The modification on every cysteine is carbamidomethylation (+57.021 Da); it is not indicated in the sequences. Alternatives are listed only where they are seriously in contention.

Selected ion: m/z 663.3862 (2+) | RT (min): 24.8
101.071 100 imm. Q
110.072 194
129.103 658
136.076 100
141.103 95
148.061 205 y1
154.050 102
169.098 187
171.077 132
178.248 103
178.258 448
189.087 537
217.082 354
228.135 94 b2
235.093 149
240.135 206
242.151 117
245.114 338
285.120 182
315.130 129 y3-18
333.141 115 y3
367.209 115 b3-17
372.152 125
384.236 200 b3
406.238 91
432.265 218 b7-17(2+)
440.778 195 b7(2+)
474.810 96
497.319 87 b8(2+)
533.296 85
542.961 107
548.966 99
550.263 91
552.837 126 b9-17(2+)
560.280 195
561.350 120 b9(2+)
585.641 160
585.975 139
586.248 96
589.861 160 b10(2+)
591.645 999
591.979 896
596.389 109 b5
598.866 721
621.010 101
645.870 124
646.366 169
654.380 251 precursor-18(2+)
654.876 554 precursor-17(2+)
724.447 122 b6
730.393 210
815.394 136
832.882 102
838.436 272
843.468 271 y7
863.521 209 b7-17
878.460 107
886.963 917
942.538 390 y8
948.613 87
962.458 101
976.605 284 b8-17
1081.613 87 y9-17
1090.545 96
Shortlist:
* LNRVIQRLQGE (99%)
Elemental formula: C56H100N20O17
Theoretical neutral mass: 1324.7575 Da
Error: +0.2 ppm
Bonds covered: 9 of 10
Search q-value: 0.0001
Source protein: Keratin, type II cytoskeletal 2 epidermal (KRT2, P35908)
Neutral mass: 1324.758 Da
Residues whose order the peaks leave open: L1-N2

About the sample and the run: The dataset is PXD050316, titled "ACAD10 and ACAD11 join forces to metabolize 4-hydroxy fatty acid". The material is from Homo sapiens. Sample conditions: material: cell lysate affinity pull-down; extract: anti-HA pull-down. Cleavage enzyme: Glu-C. The peptide ions were fragmented by HCD; the mass spectrometer was Orbitrap Fusion Lumos.